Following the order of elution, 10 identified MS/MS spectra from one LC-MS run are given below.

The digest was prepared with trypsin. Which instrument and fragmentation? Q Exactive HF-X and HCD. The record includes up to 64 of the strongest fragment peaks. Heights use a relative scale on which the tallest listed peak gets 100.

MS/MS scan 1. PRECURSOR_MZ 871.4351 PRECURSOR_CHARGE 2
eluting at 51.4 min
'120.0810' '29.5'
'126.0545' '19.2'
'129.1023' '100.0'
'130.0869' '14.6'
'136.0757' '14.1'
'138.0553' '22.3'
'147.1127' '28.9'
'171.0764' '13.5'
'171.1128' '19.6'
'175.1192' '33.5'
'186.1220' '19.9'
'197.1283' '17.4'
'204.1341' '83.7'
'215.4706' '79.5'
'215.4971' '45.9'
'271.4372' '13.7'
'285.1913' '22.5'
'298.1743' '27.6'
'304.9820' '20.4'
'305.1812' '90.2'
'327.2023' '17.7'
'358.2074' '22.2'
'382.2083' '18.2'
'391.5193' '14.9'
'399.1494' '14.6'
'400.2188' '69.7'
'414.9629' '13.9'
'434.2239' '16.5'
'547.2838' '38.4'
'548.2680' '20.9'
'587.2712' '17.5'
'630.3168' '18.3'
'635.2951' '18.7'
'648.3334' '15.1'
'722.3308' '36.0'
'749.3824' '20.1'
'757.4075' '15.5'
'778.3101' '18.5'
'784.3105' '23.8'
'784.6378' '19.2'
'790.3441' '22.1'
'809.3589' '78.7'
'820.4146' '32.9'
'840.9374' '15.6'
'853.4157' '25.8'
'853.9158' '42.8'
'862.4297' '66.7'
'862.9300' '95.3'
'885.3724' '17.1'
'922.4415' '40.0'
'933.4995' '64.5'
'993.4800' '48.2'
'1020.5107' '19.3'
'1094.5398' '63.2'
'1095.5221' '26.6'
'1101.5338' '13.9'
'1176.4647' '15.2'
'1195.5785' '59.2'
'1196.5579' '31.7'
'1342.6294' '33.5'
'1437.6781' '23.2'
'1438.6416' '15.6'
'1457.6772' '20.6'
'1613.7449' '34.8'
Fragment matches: 147.11 [y1 +K], 204.13 [y2 +G], 305.18 [y3 +T], 434.22 [y4 +E], 548.27 [y5 +N], 635.30 [y6 +S], 722.33 [y7 +S], 809.36 [y8 +S], 922.44 [y9 +L], 993.48 [y10 +A], 1094.54 [y11 +T], 1195.58 [y12 +T], 1342.63 [y13 +F], 1457.68 [y14 +D], 1613.74 [y16 +GV], 186.12 [b2 +KG], 285.19 [b3 +V], 400.22 [b4 +D], 547.28 [b5 +F], 648.33 [b6 +T], 749.38 [b7 +T], 820.41 [b8 +A], 933.50 [b9 +L], 1437.68 [b14], 129.10 [y1-H2O], 130.09 [y1-NH3], 382.21 [b4-H2O], 630.32 [b6-H2O], 862.43 [precursor-H2O 2+], 862.93 [precursor-NH3 2+], 120.08 [imm F]
Matches:
- KGVDFTTALSSSNETGK (confidence 0.99)
Mods: none; Precursor error: +1.5 ppm

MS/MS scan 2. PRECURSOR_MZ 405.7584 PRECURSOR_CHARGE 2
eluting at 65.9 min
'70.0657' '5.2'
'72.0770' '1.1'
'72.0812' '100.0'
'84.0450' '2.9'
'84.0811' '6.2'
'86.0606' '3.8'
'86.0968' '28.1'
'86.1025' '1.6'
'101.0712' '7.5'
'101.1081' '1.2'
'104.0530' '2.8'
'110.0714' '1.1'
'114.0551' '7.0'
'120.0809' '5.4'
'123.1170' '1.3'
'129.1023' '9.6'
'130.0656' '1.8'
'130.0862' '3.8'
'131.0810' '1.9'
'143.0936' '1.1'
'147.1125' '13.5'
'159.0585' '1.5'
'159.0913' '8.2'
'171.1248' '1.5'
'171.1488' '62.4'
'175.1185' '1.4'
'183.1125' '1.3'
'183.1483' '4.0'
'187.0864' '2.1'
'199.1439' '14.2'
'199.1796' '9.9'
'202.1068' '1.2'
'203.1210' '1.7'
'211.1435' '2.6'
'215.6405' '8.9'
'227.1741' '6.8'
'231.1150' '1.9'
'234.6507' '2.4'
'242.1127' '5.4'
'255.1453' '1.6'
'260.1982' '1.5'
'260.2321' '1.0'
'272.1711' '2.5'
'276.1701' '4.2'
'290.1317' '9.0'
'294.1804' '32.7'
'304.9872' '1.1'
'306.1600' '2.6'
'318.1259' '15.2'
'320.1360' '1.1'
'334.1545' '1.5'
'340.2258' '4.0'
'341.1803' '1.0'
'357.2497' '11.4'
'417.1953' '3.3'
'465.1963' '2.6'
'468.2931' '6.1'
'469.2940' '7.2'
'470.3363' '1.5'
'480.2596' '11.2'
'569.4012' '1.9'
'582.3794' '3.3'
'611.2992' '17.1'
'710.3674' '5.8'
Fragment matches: 147.11 [y1 +K], 260.20 [y2 +I], 357.25 [y3 +P], 470.34 [y4 +L], 569.40 [y5 +V], 114.06 [b1 +(ac)-A], 242.11 [b2 +Q], 341.18 [b3 +V], 129.10 [y1-H2O], 130.09 [y1-NH3], 340.23 [y3-NH3], 86.06 [a1], 70.07 [imm P], 72.08 [imm V], 84.05 [imm Q-NH3], 84.08 [imm K-NH3], 86.10 [imm L/I], 101.07 [imm Q], 101.11 [imm K]
Matches:
- (ac)-AQVLPIK (confidence 0.98)
Mods: acetylation on the N-terminus; Precursor error: +1.4 ppm

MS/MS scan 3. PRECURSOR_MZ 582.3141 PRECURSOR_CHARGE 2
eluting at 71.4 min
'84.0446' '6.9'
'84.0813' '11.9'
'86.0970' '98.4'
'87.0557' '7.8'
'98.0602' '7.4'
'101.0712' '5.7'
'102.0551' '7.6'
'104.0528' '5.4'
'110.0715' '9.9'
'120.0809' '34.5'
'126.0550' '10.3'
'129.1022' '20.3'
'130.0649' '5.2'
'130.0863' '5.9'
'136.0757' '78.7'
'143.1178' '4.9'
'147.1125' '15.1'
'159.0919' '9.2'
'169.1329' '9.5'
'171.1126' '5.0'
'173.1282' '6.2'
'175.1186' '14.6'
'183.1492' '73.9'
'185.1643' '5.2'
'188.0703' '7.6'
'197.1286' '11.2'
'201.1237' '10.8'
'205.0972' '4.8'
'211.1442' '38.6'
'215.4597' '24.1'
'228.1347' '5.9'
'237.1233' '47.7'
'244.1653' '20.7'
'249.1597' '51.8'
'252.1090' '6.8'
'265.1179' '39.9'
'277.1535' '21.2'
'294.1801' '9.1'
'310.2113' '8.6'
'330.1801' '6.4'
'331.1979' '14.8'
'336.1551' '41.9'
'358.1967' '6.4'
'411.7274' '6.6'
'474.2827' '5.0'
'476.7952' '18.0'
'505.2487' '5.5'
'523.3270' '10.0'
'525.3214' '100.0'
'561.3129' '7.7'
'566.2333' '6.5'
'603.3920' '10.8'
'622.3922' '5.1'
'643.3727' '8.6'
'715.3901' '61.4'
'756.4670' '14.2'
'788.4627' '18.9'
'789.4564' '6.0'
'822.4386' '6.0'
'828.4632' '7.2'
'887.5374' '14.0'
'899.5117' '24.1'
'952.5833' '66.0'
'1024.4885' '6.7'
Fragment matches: 175.12 [y1 +R], 505.25 [y4 +GWS], 715.39 [y6 +PI], 358.20 [y6 2+], 828.46 [y7 +L], 899.51 [y8 +A], 265.12 [b2 +TY], 336.16 [b3 +A], 237.12 [a2], 86.10 [imm L/I], 136.08 [imm Y], 159.09 [imm W]
Matches:
- TYALPIGWSR (confidence 0.99)
Mods: none; Precursor error: +0.1 ppm

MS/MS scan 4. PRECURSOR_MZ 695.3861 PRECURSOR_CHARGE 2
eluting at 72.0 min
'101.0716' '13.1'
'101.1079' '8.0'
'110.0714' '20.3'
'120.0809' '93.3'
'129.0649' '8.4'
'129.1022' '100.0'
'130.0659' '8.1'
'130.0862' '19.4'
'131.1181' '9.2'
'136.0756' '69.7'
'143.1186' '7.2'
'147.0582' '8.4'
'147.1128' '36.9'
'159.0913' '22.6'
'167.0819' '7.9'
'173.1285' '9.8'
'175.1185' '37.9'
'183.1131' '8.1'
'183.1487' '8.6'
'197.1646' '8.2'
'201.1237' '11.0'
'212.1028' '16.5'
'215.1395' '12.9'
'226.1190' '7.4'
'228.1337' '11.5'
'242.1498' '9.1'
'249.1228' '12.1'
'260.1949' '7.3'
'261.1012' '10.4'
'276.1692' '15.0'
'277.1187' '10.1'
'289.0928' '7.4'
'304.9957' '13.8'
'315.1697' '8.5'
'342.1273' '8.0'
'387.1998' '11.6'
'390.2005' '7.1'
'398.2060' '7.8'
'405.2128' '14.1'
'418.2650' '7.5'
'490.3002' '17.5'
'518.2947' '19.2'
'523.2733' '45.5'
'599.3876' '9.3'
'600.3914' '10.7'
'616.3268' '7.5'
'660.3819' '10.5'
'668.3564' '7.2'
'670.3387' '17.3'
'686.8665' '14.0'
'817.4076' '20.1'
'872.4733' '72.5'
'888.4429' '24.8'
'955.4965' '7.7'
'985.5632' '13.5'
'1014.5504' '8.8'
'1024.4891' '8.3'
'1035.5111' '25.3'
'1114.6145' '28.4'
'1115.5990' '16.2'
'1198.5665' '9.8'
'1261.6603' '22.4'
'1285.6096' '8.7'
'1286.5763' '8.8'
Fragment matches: 147.11 [y1 +K], 260.19 [y2 +L], 418.27 [y4 +SA], 660.38 [y6 +EL], 872.47 [y8 +PD], 985.56 [y9 +I], 1114.61 [y10 +E], 1261.66 [y11 +F], 276.17 [b2 +KF], 405.21 [b3 +E], 518.29 [b4 +I], 129.10 [y1-H2O], 130.09 [y1-NH3], 387.20 [b3-H2O], 101.11 [a1], 490.30 [a4], 686.87 [precursor-NH3 2+], 342.13 [int PDE], 390.20 [int FEI], 120.08 [imm F]
Matches:
- KFEIPDELSALK (confidence 0.99)
Mods: none; Precursor error: +1.8 ppm

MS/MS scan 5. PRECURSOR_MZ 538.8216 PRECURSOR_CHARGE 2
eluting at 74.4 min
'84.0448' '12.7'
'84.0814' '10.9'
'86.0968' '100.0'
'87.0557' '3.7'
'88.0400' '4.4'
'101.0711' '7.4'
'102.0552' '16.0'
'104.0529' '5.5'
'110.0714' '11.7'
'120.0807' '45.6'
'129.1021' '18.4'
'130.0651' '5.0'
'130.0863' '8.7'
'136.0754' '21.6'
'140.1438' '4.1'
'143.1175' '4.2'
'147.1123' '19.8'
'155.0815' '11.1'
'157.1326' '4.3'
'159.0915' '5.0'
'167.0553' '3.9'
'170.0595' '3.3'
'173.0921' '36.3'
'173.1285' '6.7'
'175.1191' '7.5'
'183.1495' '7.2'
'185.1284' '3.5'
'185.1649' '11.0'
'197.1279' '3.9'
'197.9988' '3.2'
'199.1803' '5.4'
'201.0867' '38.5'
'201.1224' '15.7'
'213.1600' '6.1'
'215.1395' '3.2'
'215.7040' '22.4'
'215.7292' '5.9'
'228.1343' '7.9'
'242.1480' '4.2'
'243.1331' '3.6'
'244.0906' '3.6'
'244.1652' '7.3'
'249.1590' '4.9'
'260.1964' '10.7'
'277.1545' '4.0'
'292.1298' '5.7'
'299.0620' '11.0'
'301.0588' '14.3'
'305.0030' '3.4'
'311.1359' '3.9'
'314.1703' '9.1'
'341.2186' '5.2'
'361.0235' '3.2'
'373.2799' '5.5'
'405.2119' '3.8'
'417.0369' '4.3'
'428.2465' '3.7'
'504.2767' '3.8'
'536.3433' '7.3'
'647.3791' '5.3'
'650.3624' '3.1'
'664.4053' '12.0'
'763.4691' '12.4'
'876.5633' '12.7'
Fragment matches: 147.11 [y1 +K], 260.20 [y2 +L], 373.28 [y3 +L], 536.34 [y4 +Y], 664.41 [y5 +Q], 763.47 [y6 +V], 201.09 [b2 +AE], 314.17 [b3 +L], 129.10 [y1-H2O], 130.09 [y1-NH3], 647.38 [y5-NH3], 173.09 [a2], 185.16 [int LV-CO], 213.16 [int LV], 215.14 [int EL-CO], 228.13 [int VQ], 243.13 [int EL], 249.16 [int YL-CO], 277.15 [int YL], 292.13 [int QY], 341.22 [int LVQ], 405.21 [int QYL], 504.28 [int LVQY], 84.04 [imm E-H2O], 84.08 [imm K-NH3], 86.10 [imm L/I], 101.07 [imm Q], 102.06 [imm E], 136.08 [imm Y]
Matches:
- AELVQYLLK (confidence 0.99)
Mods: none; Precursor error: +0.8 ppm

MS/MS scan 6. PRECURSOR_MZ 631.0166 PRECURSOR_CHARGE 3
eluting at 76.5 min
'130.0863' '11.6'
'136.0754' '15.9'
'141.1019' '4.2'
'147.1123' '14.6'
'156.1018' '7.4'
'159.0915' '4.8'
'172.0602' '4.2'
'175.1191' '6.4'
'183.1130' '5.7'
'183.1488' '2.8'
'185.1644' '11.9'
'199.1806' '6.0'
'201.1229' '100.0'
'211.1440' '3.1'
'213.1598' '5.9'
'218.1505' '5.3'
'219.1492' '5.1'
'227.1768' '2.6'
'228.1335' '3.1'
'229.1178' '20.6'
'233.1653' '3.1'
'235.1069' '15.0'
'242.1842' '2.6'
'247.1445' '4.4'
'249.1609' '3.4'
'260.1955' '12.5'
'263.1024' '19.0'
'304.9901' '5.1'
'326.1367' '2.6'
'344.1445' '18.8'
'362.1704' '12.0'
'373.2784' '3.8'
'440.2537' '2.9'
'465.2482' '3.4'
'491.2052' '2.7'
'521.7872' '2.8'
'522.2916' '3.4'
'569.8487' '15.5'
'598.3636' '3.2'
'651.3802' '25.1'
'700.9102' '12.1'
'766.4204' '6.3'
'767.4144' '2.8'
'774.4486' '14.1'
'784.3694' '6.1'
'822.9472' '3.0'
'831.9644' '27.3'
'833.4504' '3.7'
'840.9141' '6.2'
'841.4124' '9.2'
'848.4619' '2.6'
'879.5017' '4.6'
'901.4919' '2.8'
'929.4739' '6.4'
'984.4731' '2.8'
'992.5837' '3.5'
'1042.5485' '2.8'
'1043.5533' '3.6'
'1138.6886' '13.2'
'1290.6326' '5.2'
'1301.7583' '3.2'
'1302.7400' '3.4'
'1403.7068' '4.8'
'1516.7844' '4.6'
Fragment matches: 147.11 [y1 +K], 260.20 [y2 +L], 373.28 [y3 +I], 1138.69 [y10], 569.85 [y10 2+], 1301.76 [y11 +Y], 651.38 [y11 2+], 700.91 [y12 2+ +V], 774.45 [y13 2+ +F], 831.96 [y14 2+ +D], 229.12 [b2 +DI], 344.14 [b3 +D], 130.09 [y1-NH3], 242.18 [y2-H2O], 822.95 [y14-H2O 2+], 879.50 [y15-H2O 2+], 326.14 [b3-H2O], 201.12 [a2], 199.18 [int IL-CO], 219.15 [int FV-CO], 227.18 [int IL], 228.13 [int VQ], 235.11 [int DF-CO], 247.14 [int FV], 263.10 [int DF], 362.17 [int DFV], 136.08 [imm Y]
Matches:
- DIDFVYPSRPTVQILK (confidence 0.99)
Mods: none; Precursor error: +1.5 ppm

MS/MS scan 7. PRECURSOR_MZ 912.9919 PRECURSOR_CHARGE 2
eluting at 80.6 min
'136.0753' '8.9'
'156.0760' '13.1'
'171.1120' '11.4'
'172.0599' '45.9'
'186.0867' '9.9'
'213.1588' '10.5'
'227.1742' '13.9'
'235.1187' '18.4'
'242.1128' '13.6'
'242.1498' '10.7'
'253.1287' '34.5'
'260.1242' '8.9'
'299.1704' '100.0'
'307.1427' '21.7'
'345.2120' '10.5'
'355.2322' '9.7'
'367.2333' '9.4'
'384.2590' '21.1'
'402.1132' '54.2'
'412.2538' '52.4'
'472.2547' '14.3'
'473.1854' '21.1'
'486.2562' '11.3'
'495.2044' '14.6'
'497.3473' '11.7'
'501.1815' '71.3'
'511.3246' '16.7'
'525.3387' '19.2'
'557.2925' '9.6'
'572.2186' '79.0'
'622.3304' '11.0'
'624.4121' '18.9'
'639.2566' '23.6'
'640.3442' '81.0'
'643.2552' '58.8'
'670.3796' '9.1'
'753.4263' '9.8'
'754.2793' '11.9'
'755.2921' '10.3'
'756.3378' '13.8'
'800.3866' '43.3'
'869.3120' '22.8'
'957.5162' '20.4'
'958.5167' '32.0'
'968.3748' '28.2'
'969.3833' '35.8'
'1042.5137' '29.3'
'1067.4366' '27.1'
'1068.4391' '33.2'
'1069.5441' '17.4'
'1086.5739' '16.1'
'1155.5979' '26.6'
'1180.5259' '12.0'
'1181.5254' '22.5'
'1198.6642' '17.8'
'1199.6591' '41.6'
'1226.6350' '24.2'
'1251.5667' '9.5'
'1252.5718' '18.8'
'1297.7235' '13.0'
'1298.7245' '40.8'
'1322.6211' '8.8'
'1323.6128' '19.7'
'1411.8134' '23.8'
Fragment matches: 800.39 [y7], 1042.51 [y9 +EI], 1155.60 [y10 +I], 1226.64 [y11 +A], 486.26 [b5], 670.38 [b7 +LA]
Matches:
- ISDLGLAIEIPEGENVR (confidence 0.90)
Mods: none; Precursor error: +3.5 ppm

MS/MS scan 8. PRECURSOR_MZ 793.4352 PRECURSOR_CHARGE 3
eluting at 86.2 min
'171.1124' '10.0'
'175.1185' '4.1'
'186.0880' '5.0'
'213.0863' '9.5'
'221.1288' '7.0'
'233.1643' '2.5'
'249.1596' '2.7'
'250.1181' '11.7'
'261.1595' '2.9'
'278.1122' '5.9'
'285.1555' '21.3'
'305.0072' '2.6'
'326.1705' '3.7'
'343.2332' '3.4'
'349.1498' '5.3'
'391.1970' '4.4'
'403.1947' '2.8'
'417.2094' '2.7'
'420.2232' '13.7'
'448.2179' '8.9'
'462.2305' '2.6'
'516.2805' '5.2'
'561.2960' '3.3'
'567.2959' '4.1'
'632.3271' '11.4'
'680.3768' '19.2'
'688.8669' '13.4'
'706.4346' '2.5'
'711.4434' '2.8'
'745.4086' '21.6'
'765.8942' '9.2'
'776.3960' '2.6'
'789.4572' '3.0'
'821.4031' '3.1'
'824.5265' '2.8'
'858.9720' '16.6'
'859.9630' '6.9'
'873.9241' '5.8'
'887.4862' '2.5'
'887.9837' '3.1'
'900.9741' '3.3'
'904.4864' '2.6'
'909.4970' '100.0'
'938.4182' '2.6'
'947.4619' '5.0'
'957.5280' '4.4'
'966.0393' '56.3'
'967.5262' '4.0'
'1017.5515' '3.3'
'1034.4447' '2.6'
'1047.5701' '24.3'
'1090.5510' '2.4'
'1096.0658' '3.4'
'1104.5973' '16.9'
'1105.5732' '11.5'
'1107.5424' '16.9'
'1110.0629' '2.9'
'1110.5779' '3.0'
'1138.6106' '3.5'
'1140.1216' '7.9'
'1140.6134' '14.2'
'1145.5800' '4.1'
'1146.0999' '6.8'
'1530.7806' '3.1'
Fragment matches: 175.12 [y1 +R], 680.38 [y6], 1107.54 [y11], 632.33 [y12 2+ +R], 688.87 [y13 2+ +L], 745.41 [y14 2+ +L], 858.97 [y16 2+ +QV], 909.50 [y17 2+ +T], 966.04 [y18 2+ +I], 1047.57 [y19 2+ +Y], 1104.60 [y20 2+ +N], 1140.12 [y21 2+ +A], 171.11 [b2 +VA], 285.16 [b3 +N], 448.22 [b4 +Y], 561.30 [b5 +I], 900.97 [y17-NH3 2+], 957.53 [y18-NH3 2+], 1096.07 [y20-NH3 2+], 420.22 [a4], 186.09 [int AN], 250.12 [int NY-CO], 278.11 [int NY], 349.15 [int ANY], 391.20 [int NYI], 1140.61 [y21 2+ isotope]
Matches:
- VANYITQVLLRPGASDLTGSFR (confidence 0.99)
Mods: none; Precursor error: +3.5 ppm

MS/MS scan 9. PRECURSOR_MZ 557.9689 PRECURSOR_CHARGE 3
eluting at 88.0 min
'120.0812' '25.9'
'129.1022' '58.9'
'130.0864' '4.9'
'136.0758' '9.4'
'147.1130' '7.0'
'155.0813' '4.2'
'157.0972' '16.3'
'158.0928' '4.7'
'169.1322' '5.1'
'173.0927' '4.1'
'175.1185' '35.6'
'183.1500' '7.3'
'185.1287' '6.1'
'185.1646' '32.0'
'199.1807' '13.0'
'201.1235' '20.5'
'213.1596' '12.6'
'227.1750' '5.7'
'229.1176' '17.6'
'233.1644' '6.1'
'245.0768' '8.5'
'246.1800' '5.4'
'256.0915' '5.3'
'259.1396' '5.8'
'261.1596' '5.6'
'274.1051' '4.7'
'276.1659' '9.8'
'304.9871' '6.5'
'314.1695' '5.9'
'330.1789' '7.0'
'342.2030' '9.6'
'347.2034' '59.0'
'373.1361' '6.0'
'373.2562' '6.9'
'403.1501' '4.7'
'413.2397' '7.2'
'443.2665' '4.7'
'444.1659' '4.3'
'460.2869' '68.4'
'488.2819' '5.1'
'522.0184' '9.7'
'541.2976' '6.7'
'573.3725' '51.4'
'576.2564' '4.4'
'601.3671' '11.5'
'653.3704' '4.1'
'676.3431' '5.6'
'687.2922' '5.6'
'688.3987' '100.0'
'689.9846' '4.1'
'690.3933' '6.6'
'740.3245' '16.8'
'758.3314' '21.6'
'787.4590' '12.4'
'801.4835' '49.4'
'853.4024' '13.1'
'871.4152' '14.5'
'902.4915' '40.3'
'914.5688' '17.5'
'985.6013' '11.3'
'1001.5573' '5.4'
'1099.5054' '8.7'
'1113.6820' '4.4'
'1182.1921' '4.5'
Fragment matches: 175.12 [y1 +R], 276.17 [y2 +T], 347.20 [y3 +A], 460.29 [y4 +L], 573.37 [y5 +I], 688.40 [y6 +D], 801.48 [y7 +I], 914.57 [y8 +L], 985.60 [y9 +A], 157.10 [b2 +GV], 687.29 [b7], 758.33 [b8 +A], 871.42 [b9 +L], 158.09 [y1-NH3], 259.14 [y2-NH3], 330.18 [y3-NH3], 443.27 [y4-NH3], 740.32 [b8-H2O], 853.40 [b9-H2O], 129.10 [a2], 155.08 [int AT-H2O], 173.09 [int AT], 185.13 [int AL], 199.18 [int LI-CO], 201.12 [int ID-CO], 227.18 [int LI], 229.12 [int ID], 245.08 [int DE], 256.09 [int GTD-H2O], 274.11 [int GTD], 342.20 [int LID], 373.14 [int DEQ], 413.24 [int ALID]
Matches:
- GVGTDEQALIDILATR (confidence 0.99)
Mods: none; Precursor error: +0.6 ppm

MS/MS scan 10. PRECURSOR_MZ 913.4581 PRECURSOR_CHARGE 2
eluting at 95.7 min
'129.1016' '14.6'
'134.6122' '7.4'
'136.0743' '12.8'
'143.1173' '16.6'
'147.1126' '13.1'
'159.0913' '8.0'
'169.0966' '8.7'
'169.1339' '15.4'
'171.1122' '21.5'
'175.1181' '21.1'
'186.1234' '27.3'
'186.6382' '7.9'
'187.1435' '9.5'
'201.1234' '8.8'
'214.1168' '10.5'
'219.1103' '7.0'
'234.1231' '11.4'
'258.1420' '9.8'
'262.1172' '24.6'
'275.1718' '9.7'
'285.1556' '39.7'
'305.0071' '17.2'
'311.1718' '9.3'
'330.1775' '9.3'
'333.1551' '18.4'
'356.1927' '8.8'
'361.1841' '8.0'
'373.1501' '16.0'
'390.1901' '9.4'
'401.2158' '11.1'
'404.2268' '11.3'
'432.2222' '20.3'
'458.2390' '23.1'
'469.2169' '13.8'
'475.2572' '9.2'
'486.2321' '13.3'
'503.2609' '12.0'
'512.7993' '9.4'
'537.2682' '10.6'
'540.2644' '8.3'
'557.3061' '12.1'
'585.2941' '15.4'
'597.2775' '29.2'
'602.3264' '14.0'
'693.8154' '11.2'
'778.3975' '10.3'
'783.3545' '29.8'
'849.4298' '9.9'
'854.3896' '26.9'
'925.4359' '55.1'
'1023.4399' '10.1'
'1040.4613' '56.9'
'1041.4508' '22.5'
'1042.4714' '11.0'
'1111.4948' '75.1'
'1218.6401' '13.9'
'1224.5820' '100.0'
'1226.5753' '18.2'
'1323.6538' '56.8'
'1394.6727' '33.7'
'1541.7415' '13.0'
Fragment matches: 175.12 [y1 +R], 469.22 [y3 +YM], 540.26 [y4 +A], 597.28 [y5 +G], 783.35 [y6 +W], 854.39 [y7 +A], 925.44 [y8 +A], 1040.46 [y9 +D], 1111.49 [y10 +A], 1224.58 [y11 +L], 1323.65 [y12 +V], 1394.67 [y13 +A], 1541.74 [y14 +F], 171.11 [b2 +GL], 285.16 [b3 +N], 432.22 [b4 +F], 503.26 [b5 +A], 602.33 [b6 +V], 1023.44 [y9-NH3], 486.23 [b5-NH3], 585.29 [b6-NH3], 143.12 [a2], 404.23 [a4], 219.11 [int FA], 234.12 [int NF-CO], 262.12 [int NF], 333.16 [int NFA], 136.07 [imm Y], 159.09 [imm W]
Matches:
- GLNFAVLADAAWGAYMR (confidence 0.99)
Mods: none; Precursor error: +1.9 ppm